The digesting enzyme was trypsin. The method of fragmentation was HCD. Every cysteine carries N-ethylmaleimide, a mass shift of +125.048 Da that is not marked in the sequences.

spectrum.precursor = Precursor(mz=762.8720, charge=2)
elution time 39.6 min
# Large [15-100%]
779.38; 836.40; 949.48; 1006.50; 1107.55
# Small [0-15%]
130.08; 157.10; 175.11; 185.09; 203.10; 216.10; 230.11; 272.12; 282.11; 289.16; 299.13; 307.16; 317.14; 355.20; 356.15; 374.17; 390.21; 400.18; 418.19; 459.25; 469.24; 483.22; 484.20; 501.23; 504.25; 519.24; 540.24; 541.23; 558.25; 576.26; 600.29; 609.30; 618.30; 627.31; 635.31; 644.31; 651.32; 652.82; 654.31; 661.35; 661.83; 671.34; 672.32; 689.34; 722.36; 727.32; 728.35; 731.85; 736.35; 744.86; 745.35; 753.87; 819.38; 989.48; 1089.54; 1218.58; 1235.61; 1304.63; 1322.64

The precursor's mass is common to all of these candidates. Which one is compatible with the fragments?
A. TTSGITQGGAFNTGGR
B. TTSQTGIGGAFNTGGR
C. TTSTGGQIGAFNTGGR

B, i.e. TTSQTGIGGAFNTGGR. Matches (b and y ions) = 13 for A, 19 for B and 11 for C.

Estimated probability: 0.99
Identified fragments: 289.16 [y3]; 390.21 [y4]; 504.25 [y5]; 651.32 [y6]; 722.36 [y7]; 779.38 [y8]; 836.40 [y9]; 949.48 [y10]; 1006.50 [y11]; 1107.55 [y12]; 1235.61 [y13]; 618.30 [y13(2+)]; 1322.64 [y14]; 661.83 [y14(2+)]; 203.10 [b2]; 418.19 [b4]; 519.24 [b5]; 576.26 [b6]; 689.34 [b7]; 819.38 [y9-NH3]; 989.48 [y11-NH3]; 1089.54 [y12-H2O]; 609.30 [y13-H2O(2+)]; 1304.63 [y14-H2O]; 652.82 [y14-H2O(2+)]; 185.09 [b2-H2O]; 272.12 [b3-H2O]; 400.18 [b4-H2O]; 501.23 [b5-H2O]; 558.25 [b6-H2O]; 671.34 [b7-H2O]; 672.32 [b7-NH3]; 728.35 [b8-H2O]; 1218.58 [b13-H2O]; 175.11 [a2]; 661.35 [a7]; 753.87 [precursor-H2O(2+)]; 216.10 [internal SQ]; 230.11 [internal QT]; 299.13 [internal TSQ-H2O]; 317.14 [internal TSQ]; 374.17 [internal SQTG]